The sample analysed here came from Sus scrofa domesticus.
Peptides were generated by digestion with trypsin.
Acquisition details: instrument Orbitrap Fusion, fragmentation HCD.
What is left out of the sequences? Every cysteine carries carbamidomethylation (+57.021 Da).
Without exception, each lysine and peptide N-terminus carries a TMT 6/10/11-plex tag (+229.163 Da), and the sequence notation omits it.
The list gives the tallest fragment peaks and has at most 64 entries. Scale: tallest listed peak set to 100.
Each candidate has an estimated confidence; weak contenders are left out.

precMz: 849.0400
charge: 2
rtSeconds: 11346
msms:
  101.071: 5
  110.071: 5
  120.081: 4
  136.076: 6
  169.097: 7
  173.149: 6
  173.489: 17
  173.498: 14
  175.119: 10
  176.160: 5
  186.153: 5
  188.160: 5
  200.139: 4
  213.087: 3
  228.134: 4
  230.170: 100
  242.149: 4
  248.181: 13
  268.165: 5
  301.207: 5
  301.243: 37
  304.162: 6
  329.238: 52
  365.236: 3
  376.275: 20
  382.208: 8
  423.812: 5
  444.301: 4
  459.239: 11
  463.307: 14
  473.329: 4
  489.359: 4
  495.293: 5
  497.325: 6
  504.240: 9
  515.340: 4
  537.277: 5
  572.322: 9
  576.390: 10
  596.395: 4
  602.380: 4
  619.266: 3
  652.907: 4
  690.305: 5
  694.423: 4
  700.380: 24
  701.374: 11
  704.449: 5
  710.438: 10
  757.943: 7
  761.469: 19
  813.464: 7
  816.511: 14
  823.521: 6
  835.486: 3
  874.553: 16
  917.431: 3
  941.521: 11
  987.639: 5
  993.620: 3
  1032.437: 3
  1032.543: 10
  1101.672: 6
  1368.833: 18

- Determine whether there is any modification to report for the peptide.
  No modifications to list.

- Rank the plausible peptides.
    VPAVNILGQLSK (confidence 0.99)

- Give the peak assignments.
  101.071 imm Q, 230.170 cleaved tag, 268.165 int(PAV), 301.243 a1, 329.238 b1, 376.275 y1, 382.208 int(PAVN), 463.307 y2, 495.293 int(PAVNI), 497.325 b3, 576.390 y3, 596.395 b4, 704.449 y4, 710.438 b5, 761.469 y5, 823.521 b6, 874.553 y6, 987.639 y7, 993.620 b8, 1101.672 y8, 1368.833 y11